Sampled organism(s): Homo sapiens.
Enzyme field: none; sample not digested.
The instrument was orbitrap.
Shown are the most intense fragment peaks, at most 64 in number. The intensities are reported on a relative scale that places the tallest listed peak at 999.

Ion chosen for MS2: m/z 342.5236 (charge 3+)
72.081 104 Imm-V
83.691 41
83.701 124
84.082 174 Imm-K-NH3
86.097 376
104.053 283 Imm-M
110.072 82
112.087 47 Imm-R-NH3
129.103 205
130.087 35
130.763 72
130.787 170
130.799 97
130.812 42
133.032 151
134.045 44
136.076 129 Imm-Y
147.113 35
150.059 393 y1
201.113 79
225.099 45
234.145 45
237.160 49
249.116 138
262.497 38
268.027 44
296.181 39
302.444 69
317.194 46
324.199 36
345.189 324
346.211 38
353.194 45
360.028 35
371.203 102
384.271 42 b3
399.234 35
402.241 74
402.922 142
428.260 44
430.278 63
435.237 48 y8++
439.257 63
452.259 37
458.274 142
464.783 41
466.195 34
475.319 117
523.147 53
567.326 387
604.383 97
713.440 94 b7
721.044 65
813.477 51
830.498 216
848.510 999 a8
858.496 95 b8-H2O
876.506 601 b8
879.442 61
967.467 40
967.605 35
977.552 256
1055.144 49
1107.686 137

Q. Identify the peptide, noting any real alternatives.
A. RVKKGGSYM 0.95

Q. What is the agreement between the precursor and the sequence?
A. m/z (calc) = 342.5235; error = +0.2 ppm.

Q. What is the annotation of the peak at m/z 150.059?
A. The peak at m/z 150.059 is y1: the last residue (M), charge 1+.

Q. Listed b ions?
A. b3, b7 and b8.

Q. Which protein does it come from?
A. Formylglycine-generating enzyme (SUMF1, Q8NBK3), residues 327 to 335.